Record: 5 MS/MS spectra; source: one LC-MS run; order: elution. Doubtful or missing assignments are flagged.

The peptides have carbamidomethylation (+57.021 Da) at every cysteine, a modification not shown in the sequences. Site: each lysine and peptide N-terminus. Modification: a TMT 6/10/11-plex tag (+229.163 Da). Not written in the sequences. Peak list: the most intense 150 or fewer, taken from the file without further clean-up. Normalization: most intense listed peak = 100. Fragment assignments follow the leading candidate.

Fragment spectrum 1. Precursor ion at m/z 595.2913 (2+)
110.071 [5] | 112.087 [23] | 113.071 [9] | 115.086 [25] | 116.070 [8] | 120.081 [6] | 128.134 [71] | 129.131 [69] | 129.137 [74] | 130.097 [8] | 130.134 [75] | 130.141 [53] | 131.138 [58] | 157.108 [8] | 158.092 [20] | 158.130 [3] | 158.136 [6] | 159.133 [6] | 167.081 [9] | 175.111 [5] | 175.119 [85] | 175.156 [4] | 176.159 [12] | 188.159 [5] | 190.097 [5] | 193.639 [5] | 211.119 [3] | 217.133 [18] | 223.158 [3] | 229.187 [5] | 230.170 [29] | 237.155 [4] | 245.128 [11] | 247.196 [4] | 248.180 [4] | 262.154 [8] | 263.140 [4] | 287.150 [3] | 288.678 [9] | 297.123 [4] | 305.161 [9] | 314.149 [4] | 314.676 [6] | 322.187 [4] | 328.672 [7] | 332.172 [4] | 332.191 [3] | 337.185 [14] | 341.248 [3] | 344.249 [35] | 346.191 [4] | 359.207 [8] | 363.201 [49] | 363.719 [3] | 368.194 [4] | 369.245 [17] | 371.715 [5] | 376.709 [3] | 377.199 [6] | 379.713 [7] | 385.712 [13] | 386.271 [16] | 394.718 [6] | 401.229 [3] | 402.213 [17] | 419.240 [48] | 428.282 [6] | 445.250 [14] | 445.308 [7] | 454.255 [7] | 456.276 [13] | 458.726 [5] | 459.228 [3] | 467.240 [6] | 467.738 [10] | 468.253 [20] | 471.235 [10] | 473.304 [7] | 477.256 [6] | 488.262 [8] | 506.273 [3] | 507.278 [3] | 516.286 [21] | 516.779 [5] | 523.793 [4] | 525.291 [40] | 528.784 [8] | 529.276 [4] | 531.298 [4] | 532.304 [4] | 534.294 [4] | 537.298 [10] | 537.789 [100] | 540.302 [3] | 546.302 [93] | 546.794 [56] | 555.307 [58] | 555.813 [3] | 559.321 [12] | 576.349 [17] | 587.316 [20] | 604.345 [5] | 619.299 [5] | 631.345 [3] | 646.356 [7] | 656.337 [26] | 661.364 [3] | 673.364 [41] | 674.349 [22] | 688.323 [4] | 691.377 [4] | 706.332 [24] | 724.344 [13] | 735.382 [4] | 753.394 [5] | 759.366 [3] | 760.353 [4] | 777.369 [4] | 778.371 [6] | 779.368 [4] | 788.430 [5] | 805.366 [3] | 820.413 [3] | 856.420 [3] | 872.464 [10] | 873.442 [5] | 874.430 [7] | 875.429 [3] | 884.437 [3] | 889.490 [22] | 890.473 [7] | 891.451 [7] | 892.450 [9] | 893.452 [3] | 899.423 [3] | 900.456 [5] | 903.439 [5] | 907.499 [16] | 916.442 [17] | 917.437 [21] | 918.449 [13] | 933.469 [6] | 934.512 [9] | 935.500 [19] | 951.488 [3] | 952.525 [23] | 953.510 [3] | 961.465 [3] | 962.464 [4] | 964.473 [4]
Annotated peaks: 175.119: y1+ +R, 322.187: y2+ +F, 419.240: y3+ +P, 386.271: b1+ +R, 473.304: b2+ +S, 604.345: b3+ +M, 157.108: y1-H2O+, 158.092: y1-NH3+, 305.161: y2-NH3+, 401.229: y3-H2O+, 402.213: y3-NH3+, 488.262: y4-H3PO4+, 619.299: y5-H3PO4+, 706.332: y6-H3PO4+, 456.276: b2-NH3+, 587.316: b3-NH3+, 673.364: b4-H3PO4+, 337.185: b4-H3PO4++, 385.712: b5-H3PO4++, 445.308: a2+, 576.349: a3+, 546.302: precursor-H3PO4++, 112.087: immonium R-NH3, 120.081: immonium F, 230.170: cleaved tag, 128.134: reporter ion, 129.131: reporter ion, 129.137: reporter ion, 130.134: reporter ion, 130.141: reporter ion, 131.138: reporter ion
Best hit: RSMS(+79.97)PFR
Estimated probability: 99%

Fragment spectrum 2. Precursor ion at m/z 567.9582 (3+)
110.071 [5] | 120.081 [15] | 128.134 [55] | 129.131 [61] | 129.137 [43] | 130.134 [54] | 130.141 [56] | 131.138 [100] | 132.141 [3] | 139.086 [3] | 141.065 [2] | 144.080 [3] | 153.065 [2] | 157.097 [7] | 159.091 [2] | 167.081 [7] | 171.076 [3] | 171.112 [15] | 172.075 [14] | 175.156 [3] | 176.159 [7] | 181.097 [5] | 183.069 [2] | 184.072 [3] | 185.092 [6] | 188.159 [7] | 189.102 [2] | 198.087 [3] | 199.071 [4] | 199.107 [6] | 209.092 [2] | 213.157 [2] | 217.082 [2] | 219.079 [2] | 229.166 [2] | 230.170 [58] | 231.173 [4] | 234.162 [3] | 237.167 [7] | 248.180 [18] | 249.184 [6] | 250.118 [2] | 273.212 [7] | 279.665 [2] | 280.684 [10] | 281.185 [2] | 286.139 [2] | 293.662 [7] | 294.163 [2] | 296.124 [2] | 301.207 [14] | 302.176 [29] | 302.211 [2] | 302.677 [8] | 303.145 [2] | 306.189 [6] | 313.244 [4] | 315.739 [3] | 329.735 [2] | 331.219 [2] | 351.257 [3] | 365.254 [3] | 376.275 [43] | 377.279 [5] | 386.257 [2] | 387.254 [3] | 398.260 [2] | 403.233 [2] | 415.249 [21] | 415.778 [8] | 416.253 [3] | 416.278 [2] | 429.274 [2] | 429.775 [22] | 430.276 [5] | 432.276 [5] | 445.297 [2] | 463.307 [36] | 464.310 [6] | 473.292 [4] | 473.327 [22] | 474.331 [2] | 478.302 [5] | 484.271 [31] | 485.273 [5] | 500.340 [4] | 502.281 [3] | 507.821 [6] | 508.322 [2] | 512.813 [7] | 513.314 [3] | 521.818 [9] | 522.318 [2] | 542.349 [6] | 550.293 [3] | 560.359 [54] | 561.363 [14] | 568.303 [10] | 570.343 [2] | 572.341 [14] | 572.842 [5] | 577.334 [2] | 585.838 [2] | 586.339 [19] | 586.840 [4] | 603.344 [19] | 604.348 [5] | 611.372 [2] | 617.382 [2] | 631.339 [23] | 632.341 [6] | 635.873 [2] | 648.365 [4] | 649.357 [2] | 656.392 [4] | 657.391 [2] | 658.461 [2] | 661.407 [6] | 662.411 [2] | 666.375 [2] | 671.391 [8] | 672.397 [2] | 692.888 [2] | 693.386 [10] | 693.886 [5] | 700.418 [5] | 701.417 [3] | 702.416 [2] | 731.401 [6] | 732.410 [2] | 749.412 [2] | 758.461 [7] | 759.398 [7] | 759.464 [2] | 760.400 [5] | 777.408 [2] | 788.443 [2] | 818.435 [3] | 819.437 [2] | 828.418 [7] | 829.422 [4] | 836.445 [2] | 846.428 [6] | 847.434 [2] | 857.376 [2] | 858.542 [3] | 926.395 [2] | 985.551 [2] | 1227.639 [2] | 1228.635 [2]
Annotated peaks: 376.275: y1+ +K, 463.307: y2+ +S, 560.359: y3+ +P, 280.684: y3++, 661.407: y4+ +T, 758.461: y5+ +P, 301.207: b1+ +A, 415.249: b2+ +N, 502.281: b3+ +S, 777.408: b5+ +FQ, 445.297: y2-H2O+, 542.349: y3-H2O+, 484.271: b3-H2O+, 631.339: b4-H2O+, 759.398: b5-H2O+, 846.428: b6-H3PO4+, 926.395: b6-H2O+, 273.212: a1+, 387.254: a2+, 749.412: a5+, 286.139: int. TPS, 120.081: immonium F, 230.170: cleaved tag, 128.134: reporter ion, 129.131: reporter ion, 129.137: reporter ion, 130.134: reporter ion, 130.141: reporter ion, 131.138: reporter ion, 132.141: reporter ion isotope, 231.173: cleaved tag isotope, 281.185: y3++ isotope, 302.211: b1+ isotope, 377.279: y1+ isotope, 416.253: b2+ isotope, 464.310: y2+ isotope, 485.273: b3-H2O+ isotope, 561.363: y3+ isotope, 632.341: b4-H2O+ isotope, 662.411: y4+ isotope, 759.464: y5+ isotope, 760.400: b5-H2O+ isotope, 847.434: b6-H3PO4+ isotope
Best hit: ANSFQS(+79.97)PTPSK
Estimated probability: 95%

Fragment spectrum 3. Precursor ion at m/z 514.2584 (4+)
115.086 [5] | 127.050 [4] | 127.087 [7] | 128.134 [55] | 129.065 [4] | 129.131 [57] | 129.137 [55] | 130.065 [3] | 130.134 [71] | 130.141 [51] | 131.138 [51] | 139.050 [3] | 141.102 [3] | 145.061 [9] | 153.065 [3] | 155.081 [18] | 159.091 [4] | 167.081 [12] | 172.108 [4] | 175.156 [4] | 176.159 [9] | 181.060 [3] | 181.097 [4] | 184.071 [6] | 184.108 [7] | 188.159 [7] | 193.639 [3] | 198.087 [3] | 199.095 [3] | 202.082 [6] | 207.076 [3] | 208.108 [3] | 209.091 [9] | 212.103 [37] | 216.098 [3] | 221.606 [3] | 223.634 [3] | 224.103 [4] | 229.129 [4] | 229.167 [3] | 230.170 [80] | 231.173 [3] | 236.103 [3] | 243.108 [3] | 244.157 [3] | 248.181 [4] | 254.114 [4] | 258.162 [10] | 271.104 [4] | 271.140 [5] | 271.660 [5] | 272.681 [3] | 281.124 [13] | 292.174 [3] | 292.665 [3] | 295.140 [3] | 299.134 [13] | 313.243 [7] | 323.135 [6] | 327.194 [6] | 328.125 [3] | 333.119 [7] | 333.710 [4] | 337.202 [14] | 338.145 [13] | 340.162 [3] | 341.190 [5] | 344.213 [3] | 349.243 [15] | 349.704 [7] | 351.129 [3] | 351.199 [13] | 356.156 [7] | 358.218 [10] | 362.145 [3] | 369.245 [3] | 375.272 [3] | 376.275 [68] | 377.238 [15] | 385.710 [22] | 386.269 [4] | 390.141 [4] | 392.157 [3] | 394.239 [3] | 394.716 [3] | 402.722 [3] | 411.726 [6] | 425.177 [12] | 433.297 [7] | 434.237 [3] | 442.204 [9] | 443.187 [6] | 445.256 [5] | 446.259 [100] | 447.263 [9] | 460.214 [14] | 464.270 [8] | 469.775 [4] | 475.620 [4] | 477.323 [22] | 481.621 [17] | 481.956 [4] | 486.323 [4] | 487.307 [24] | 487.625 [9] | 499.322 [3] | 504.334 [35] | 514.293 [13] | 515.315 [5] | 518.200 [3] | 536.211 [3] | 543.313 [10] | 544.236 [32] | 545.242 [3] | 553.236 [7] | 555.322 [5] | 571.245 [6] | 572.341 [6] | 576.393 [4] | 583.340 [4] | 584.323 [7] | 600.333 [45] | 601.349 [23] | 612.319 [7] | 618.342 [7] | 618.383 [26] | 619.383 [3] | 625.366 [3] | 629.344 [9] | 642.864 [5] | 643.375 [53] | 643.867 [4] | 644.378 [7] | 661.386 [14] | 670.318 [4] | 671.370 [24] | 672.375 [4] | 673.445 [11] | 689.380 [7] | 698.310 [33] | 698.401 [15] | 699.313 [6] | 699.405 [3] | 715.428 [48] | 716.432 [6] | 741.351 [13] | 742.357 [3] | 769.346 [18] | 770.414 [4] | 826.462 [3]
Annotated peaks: 376.275: y1+ +K, 504.334: y2+ +Q, 715.428: y4+ +PN, 358.218: y4++, 377.238: b1+ +F, 544.236: b2+ +S(+79.97), 698.310: b4+ +PG, 769.346: b5+ +A, 486.323: y2-H2O+, 487.307: y2-NH3+, 244.157: y2-NH3++, 601.349: y3-NH3+, 698.401: y4-NH3+, 349.704: y4-NH3++, 826.462: y5-NH3+, 446.259: b2-H3PO4+, 543.313: b3-H3PO4+, 600.333: b4-H3PO4+, 671.370: b5-H3PO4+, 349.243: a1+, 670.318: a4+, 741.351: a5+, 127.050: int. GS-H2O, 127.087: int. PG-CO, 129.065: int. GA, 145.061: int. GS, 155.081: int. PG, 184.071: int. GGS-H2O, 184.108: int. PN-CO, 198.087: int. SQ-H2O, 202.082: int. GGS, 212.103: int. PN, 216.098: int. SQ, 243.108: int. NQ, 299.134: int. PGGS, 340.162: int. QPN, 356.156: int. PGGSG, 443.187: int. PGGSGS, 230.170: cleaved tag, 128.134: reporter ion, 129.131: reporter ion, 129.137: reporter ion, 130.134: reporter ion, 130.141: reporter ion, 131.138: reporter ion, 231.173: cleaved tag isotope, 447.263: b2-H3PO4+ isotope, 545.242: b2+ isotope, 672.375: b5-H3PO4+ isotope, 699.313: b4+ isotope, 699.405: y4-NH3+ isotope, 716.432: y4+ isotope, 742.357: a5+ isotope
Best hit: FS(+79.97)PGAPGGSGSQPNQK
Estimated probability: 99%

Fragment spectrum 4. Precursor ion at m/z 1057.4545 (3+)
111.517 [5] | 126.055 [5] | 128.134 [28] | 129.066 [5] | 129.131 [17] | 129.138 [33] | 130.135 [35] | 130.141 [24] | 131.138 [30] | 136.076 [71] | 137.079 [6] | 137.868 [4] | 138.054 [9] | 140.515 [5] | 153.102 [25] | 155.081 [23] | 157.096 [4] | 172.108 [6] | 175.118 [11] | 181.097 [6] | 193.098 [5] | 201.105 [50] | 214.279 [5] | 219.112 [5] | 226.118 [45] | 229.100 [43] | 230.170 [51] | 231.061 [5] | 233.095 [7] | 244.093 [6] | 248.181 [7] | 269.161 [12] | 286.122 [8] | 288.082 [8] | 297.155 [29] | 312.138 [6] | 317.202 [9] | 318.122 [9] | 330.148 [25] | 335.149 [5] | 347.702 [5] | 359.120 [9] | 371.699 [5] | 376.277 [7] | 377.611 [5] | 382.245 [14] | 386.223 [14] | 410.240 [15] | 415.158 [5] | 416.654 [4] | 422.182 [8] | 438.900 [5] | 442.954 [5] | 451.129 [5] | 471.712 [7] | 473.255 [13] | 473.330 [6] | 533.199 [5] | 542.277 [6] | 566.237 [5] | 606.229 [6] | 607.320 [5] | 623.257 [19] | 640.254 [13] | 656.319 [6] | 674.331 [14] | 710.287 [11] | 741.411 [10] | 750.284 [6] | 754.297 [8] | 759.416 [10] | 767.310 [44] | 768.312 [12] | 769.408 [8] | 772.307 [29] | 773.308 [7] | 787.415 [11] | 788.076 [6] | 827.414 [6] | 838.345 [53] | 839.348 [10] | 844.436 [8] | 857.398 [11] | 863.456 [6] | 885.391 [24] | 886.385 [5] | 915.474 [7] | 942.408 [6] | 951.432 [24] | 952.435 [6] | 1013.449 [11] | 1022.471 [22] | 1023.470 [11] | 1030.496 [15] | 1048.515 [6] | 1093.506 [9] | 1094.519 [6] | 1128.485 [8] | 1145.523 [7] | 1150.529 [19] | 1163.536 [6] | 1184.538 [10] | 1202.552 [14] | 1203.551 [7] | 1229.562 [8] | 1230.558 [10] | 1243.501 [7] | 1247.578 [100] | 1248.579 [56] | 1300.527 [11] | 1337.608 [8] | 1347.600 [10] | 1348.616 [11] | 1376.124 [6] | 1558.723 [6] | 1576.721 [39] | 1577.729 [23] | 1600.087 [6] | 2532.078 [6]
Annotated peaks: 175.118: y1+ +R, 335.149: y2+ +C, 422.182: y3+ +S, 566.237: y5+ +SG, 623.257: y6+ +G, 710.287: y7+ +S, 767.310: y8+ +G, 838.345: y9+ +A, 951.432: y10+ +L, 1022.471: y11+ +A, 1093.506: y12+ +A, 1150.529: y13+ +G, 1247.578: y14+ +P, 1348.616: y15+ +T, 1576.721: y17+ +PM, 317.202: b1+ +S, 772.307: b5+, 885.391: b6+ +L, 942.408: b7+ +G, 1013.449: b8+ +A, 1128.485: b9+ +D, 1243.501: b10+ +D, 1300.527: b11+ +G, 318.122: y2-NH3+, 606.229: y6-NH3+, 750.284: y8-NH3+, 1229.562: y14-H2O+, 1230.558: y14-NH3+, 1558.723: y17-H2O+, 386.223: b2-H3PO4+, 473.255: b3-H3PO4+, 640.254: b4-H2O+, 674.331: b5-H3PO4+, 754.297: b5-H2O+, 787.415: b6-H3PO4+, 844.436: b7-H3PO4+, 915.474: b8-H3PO4+, 1030.496: b9-H3PO4+, 1145.523: b10-H3PO4+, 1202.552: b11-H3PO4+, 857.398: a6+, 129.066: int. GA, 155.081: int. PG, 201.105: int. MP-CO, 226.118: int. PGA, 229.100: int. MP, 231.061: int. DD, 233.095: int. MT, 244.093: int. GAD, 288.082: int. DDG, 297.155: int. PGAA, 312.138: int. PMT-H2O, 330.148: int. PMT, 359.120: int. GADD, 410.240: int. PGAAL, 136.076: immonium Y, 230.170: cleaved tag, 128.134: reporter ion, 129.131: reporter ion, 129.138: reporter ion, 130.135: reporter ion, 130.141: reporter ion, 131.138: reporter ion, 137.079: immonium Y isotope, 768.312: y8+ isotope, 773.308: b5+ isotope, 839.348: y9+ isotope, 952.435: y10+ isotope, 1023.470: y11+ isotope, 1094.519: y12+ isotope, 1203.551: b11-H3PO4+ isotope, 1248.579: y14+ isotope, 1577.729: y17+ isotope
Best hit: SS(+79.97)SSNLGADDGYMPMTPGAALAGSGSGSCR
Estimated probability: 80%
Close rivals: SSS(+79.97)SNLGADDGYMPMTPGAALAGSGSGSCR (15%)
These differ only in where the modification sits.

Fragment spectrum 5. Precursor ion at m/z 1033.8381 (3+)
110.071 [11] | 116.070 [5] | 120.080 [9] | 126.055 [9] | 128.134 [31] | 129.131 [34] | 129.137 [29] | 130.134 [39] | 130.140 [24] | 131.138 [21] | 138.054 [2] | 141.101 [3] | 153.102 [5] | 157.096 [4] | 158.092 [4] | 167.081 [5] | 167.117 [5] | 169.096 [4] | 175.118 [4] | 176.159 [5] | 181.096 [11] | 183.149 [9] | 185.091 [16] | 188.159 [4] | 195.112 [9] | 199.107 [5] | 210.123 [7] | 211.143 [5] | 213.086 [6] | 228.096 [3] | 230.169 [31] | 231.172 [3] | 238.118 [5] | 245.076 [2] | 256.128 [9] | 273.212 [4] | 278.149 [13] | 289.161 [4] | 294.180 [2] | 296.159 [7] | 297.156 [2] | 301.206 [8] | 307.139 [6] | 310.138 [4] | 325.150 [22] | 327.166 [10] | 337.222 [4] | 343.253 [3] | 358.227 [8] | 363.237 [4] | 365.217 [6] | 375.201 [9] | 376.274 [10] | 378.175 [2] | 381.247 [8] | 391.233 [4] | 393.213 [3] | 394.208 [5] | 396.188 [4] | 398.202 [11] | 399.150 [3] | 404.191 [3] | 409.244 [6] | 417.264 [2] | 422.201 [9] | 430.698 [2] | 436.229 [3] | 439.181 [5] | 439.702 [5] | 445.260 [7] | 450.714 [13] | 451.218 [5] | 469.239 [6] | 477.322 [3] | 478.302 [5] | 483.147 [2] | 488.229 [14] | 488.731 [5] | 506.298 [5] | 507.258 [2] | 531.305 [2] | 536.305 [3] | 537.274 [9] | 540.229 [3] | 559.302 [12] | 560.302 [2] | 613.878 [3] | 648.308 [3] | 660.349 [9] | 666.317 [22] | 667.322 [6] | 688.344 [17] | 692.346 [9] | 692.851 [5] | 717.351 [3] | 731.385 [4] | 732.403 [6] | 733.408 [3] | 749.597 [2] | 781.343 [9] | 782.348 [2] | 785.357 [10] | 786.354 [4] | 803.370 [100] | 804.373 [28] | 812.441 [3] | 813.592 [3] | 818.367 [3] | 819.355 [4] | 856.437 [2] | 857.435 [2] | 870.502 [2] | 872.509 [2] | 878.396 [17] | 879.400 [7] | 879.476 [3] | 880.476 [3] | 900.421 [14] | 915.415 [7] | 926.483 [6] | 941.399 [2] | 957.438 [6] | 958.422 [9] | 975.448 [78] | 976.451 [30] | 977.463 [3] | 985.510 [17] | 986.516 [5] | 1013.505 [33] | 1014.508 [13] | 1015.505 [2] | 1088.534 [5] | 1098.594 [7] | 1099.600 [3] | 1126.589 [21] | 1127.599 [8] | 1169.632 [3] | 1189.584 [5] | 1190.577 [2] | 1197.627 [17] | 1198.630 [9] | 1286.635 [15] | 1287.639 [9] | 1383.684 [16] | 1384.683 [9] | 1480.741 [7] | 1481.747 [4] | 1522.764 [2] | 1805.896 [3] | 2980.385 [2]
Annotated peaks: 175.118: y1+ +R, 289.161: y3+ +GG, 436.229: y4+ +F, 537.274: y5+ +T, 666.317: y6+ +E, 781.343: y7+ +D, 878.396: y8+ +P, 439.702: y8++, 975.448: y9+ +P, 488.229: y9++, 1088.534: y10+ +I, 1189.584: y11+ +T, 1286.635: y12+ +P, 1383.684: y13+ +P, 692.346: y13++, 1480.741: y14+ +P, 301.206: b1+ +A, 358.227: b2+ +G, 445.260: b3+ +S, 559.302: b4+ +N, 688.344: b5+ +E, 803.370: b6+ +D, 900.421: b7+ +P, 1013.505: b8+ +I, 1126.589: b9+ +L, 1197.627: b10+ +A, 158.092: y1-NH3+, 648.308: y6-H2O+, 325.150: y6-NH3++, 430.698: y8-H2O++, 957.438: y9-H2O+, 958.422: y9-NH3+, 785.357: b6-H2O+, 273.212: a1+, 417.264: a3+, 531.305: a4+, 660.349: a5+, 985.510: a8+, 1098.594: a9+, 1169.632: a10+, 141.101: int. AP-CO, 157.096: int. PS-CO, 167.081: int. PS-H2O, 167.117: int. PP-CO, 169.096: int. AP, 181.096: int. PT-H2O, 183.149: int. PI-CO, 185.091: int. PS, 195.112: int. PP, 199.107: int. PT, 211.143: int. PI, 213.086: int. DP, 238.118: int. APS-H2O, 245.076: int. ED, 256.128: int. APS, 278.149: int. PPT-H2O, 296.159: int. PPT, 310.138: int. PPD, 393.213: int. PPPT, 409.244: int. PPTI, 439.181: int. PPDE, 506.298: int. PPPTI, 540.229: int. PPDET, 120.080: immonium F, 230.169: cleaved tag, 128.134: reporter ion, 129.131: reporter ion, 129.137: reporter ion, 130.134: reporter ion, 130.140: reporter ion, 131.138: reporter ion, 231.172: cleaved tag isotope, 488.731: y9++ isotope, 560.302: b4+ isotope, 667.322: y6+ isotope, 692.851: y13++ isotope, 782.348: y7+ isotope, 786.354: b6-H2O+ isotope, 804.373: b6+ isotope, 879.400: y8+ isotope, 976.451: y9+ isotope, 977.463: y9+ 2nd isotope, 986.516: a8+ isotope, 1014.508: b8+ isotope, 1015.505: b8+ 2nd isotope, 1099.600: a9+ isotope, 1127.599: b9+ isotope, 1190.577: y11+ isotope, 1198.630: b10+ isotope, 1287.639: y12+ isotope, 1384.683: y13+ isotope, 1481.747: y14+ isotope
Best hit: AGSNEDPILAPSGT(+79.97)PPPTIPPDETFGGR
Estimated probability: 75%
Close rivals: AGSNEDPILAPS(+79.97)GTPPPTIPPDETFGGR (25%)
These differ only in where the modification sits.

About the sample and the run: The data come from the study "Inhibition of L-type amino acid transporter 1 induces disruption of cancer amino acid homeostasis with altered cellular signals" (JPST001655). The sample material stems from Homo sapiens. Phosphoproteomics of three human biliary tract cancer cell lines treated briefly with the LAT1 inhibitor JPH203 versus untreated controls. Cells were treated for 15 or 30 minutes to find immediate phosphorylation signaling changes. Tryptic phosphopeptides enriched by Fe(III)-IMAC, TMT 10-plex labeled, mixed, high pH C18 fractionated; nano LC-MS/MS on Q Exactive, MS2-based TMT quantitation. The sample: material: biliary tract cancer cells; strain: KKU-213; time: 30 min; extract: Fe(III)-IMAC phosphopeptide enrichment. Proteins were cut into peptides with trypsin. Tandem mass spectra were obtained on Q Exactive.